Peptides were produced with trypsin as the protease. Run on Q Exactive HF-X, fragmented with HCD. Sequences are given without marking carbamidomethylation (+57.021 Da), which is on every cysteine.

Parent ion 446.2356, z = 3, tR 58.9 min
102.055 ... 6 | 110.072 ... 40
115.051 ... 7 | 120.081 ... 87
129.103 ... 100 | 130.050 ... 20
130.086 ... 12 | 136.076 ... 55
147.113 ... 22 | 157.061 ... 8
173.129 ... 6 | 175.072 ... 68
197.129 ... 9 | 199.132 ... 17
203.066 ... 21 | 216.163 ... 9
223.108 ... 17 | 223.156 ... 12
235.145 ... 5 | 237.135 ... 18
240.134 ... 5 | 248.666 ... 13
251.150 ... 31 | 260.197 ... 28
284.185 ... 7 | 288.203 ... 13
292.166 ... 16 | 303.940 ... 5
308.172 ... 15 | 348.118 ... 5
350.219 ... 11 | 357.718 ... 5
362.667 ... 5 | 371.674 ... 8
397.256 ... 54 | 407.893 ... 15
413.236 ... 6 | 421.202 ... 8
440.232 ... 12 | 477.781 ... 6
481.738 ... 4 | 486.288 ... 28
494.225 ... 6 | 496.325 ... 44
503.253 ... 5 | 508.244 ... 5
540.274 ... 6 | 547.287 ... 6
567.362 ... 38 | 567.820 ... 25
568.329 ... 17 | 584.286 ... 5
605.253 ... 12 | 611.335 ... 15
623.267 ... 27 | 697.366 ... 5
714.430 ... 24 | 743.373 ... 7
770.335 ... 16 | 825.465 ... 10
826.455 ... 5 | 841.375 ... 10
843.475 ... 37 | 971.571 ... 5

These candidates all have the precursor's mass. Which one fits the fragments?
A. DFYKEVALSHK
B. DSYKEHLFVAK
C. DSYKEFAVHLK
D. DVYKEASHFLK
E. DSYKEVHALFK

Answer: C, DSYKEFAVHLK. Count of matched b and y ions: 2 for A, 11 for B, 20 for C, 3 for D and 11 for E.

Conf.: very strong, 99%
Marked peaks: 102.06 imm(E) | 110.07 imm(H) | 120.08 imm(F) | 129.10 y1-H2O | 130.09 y1-NH3 | 136.08 imm(Y) | 147.11 y1 | 175.07 a2 | 199.13 y3++ | 203.07 b2 | 223.16 HL-CO internal | 237.14 VH internal | 248.67 y4++ | 251.15 HL internal | 260.20 y2 | 284.19 y5++ | 292.17 YK internal | 308.17 AVH internal | 348.12 b3-H2O | 350.22 VHL internal | 357.72 y6++ | 397.26 y3 | 407.89 y10+++ | 413.24 y7-H2O++ | 440.23 parent-H2O+++ | 486.29 y8++ | 494.23 b4 | 496.33 y4 | 508.24 SYKE internal | 567.36 y5 | 567.82 y9++ | 605.25 b5-H2O | 611.34 y10++ | 623.27 b5 | 714.43 y6 | 770.34 b6 | 825.47 y7-H2O | 841.38 b7 | 843.48 y7 | 971.57 y8